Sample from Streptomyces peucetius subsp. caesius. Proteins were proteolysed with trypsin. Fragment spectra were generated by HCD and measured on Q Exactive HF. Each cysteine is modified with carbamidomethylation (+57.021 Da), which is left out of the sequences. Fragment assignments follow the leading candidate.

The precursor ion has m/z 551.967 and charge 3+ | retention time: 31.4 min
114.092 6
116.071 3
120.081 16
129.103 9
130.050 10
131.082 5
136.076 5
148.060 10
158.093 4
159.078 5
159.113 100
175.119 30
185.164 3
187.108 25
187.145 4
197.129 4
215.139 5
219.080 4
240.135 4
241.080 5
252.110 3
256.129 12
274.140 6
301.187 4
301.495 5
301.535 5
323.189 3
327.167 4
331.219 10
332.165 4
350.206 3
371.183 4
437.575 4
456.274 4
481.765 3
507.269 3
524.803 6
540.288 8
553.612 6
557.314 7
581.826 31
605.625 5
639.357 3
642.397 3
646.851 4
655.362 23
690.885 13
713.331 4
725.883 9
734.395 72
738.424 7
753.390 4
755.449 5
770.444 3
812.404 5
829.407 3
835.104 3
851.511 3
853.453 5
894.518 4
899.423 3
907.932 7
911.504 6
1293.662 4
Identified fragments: y1 175.119, y2 331.219, y4 557.314, y6 755.449, y8++ 456.274, y9++ 524.803, y11++ 581.826, y12++ 655.362, y13++ 690.885, y14++ 734.395, b2 187.108, b3 274.140, y1-NH3 158.093, y4-NH3 540.288, y5-NH3 639.357, y6-NH3 738.424, y8-NH3 894.518, y12-NH3++ 646.851, y14-NH3++ 725.883, b3-H2O 256.129, b4-H2O 327.167, a2 159.113, internal SA-CO 131.082, internal SA 159.078, internal VP 197.129, internal GGH 252.110, immonium F 120.081
Candidates:
- SVSAFGGHGVVVPERR (confident)
PTMs: none
Formula: C72H116N24O21
Calculated mass: 1652.8747 Da
Share of listed intensity explained: 71%
Protein: 23S rRNA (Guanosine(2251)-2'-O)-methyltransferase RlmB (rlmB, A0ABY6IAR7)
Position in protein: 187-202
Observed mass: 1652.879 Da